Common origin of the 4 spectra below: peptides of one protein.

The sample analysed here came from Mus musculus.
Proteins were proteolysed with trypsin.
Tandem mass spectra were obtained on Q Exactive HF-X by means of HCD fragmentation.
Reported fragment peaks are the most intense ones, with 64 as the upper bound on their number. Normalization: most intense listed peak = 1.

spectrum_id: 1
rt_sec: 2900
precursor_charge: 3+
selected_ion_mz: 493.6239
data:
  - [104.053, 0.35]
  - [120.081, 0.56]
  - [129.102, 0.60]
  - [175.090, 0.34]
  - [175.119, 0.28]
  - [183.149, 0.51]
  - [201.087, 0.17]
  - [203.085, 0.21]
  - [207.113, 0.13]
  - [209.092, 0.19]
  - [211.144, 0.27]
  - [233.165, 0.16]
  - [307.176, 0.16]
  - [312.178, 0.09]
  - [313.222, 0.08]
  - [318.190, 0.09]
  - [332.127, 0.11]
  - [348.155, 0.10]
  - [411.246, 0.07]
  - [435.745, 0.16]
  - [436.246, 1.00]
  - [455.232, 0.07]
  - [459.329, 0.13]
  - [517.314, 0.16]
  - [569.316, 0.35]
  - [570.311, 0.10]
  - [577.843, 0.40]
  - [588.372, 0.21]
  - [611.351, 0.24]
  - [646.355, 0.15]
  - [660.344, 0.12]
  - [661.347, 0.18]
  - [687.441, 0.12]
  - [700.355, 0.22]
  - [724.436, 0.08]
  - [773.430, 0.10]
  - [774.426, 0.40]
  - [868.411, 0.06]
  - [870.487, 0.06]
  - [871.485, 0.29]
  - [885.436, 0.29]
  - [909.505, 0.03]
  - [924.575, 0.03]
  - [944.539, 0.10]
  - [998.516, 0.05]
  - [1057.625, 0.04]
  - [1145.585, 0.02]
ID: QPVPLEQVEALKK - 0.99
Matched peaks:
y1-H2O	129.102
b2-NH3	209.092
b3-H2O	307.176
int ALK	313.222
y4	459.329
b5-H2O	517.314
y10++	577.843
y5	588.372
b6-H2O	646.355
y6	687.441
y8	944.539
y9	1057.625

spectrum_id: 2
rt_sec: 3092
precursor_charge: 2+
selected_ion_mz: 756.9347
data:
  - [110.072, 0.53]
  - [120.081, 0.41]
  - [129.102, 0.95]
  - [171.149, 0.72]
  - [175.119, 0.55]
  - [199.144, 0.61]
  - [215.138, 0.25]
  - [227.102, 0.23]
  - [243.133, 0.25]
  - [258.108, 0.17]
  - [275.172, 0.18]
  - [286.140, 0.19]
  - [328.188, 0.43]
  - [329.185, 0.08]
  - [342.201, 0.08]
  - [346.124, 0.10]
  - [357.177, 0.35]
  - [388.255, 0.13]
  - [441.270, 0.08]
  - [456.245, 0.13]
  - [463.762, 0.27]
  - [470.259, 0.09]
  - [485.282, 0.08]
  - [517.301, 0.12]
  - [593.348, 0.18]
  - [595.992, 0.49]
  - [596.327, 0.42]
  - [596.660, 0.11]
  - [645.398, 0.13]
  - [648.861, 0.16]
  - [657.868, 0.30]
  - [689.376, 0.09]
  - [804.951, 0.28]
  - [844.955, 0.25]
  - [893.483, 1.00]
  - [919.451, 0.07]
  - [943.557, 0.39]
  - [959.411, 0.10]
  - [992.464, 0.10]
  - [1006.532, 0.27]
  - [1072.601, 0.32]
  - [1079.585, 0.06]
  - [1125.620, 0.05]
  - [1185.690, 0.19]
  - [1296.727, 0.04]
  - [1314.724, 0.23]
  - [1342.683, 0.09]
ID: VVELEGQLKELGAK - 0.99
Matched peaks:
y1-H2O	129.102
a2	171.149
b2	199.144
y3	275.172
b3	328.188
int VEL	342.201
y4	388.255
b4	441.270
y9-NH3++	463.762
y5	517.301
y11++	593.348
y6	645.398
y12-H2O++	648.861
y12++	657.868
y9	943.557
y10	1072.601
b10	1125.620
y11	1185.690
y12-H2O	1296.727
y12	1314.724

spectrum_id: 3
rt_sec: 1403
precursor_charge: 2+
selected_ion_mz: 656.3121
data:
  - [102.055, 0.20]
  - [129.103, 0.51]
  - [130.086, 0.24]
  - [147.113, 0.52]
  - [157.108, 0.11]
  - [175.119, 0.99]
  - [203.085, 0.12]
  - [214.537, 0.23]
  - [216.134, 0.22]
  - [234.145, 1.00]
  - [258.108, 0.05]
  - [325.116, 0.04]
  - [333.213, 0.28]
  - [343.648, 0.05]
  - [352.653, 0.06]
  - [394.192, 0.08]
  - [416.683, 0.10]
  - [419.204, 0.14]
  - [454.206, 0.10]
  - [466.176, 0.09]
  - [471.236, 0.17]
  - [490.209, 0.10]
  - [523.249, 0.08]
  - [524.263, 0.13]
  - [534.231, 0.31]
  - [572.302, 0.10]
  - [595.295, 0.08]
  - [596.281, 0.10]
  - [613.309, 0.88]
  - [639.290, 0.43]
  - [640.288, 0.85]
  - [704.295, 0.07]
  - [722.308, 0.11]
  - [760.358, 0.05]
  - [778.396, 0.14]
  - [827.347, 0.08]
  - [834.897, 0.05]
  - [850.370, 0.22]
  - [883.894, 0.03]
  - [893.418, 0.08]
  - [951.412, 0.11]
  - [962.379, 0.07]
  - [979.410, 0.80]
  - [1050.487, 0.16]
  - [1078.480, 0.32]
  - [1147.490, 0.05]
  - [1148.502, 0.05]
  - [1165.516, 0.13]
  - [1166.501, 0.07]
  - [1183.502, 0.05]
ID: RFDDTSQEVSK - 0.99
Matched peaks:
imm E	102.055
y1-H2O	129.103
y1-NH3	130.086
y1	147.113
y2-H2O	216.134
y2	234.145
int QE	258.108
y3	333.213
b6-H2O++	352.653
b7-H2O++	416.683
b3	419.204
b8++	490.209
b4	534.231
y5-H2O	572.302
b6-H2O	704.295
b6	722.308
y7	778.396
b7	850.370
y8	893.418
a8	951.412
b8-NH3	962.379
b8	979.410
a9	1050.487
b9	1078.480
b10	1165.516

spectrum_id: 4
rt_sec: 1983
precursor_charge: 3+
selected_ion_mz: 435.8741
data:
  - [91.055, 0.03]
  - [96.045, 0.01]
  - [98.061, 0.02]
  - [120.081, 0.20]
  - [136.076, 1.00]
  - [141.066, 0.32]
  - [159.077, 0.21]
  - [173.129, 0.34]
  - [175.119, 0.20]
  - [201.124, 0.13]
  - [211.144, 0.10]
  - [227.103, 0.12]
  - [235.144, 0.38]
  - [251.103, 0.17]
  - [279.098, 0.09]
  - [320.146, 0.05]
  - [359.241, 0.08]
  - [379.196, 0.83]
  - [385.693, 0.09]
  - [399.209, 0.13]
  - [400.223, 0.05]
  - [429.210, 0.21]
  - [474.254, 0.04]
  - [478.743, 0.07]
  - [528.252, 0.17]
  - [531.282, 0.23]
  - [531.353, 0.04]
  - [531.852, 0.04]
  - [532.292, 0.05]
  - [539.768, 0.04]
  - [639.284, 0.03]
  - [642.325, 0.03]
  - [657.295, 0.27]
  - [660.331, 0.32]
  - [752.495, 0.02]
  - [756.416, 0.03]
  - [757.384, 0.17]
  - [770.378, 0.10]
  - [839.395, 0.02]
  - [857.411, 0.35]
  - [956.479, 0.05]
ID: ADYVSLEEHSR - 0.99
Matched peaks:
imm Y	136.076
a2	159.077
int SL-CO	173.129
y1	175.119
int SL	201.124
int DY-CO	251.103
int DY	279.098
y5-H2O++	320.146
y6++	385.693
y3	399.209
y7++	429.210
y8++	478.743
y4	528.252
y5-H2O	639.284
y5	657.295
y6	770.378
y7-H2O	839.395
y7	857.411
y8	956.479

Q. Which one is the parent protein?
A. Uveal autoantigen with coiled-coil domains and ankyrin repeats (Uaca, Q8CGB3).

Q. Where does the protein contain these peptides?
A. VVELEGQLKELGAK (614-627), RFDDTSQEVSK (891-901), ADYVSLEEHSR (922-932), QPVPLEQVEALKK (1112-1124).

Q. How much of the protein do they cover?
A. 49 of 1411 amino acid residues (3%).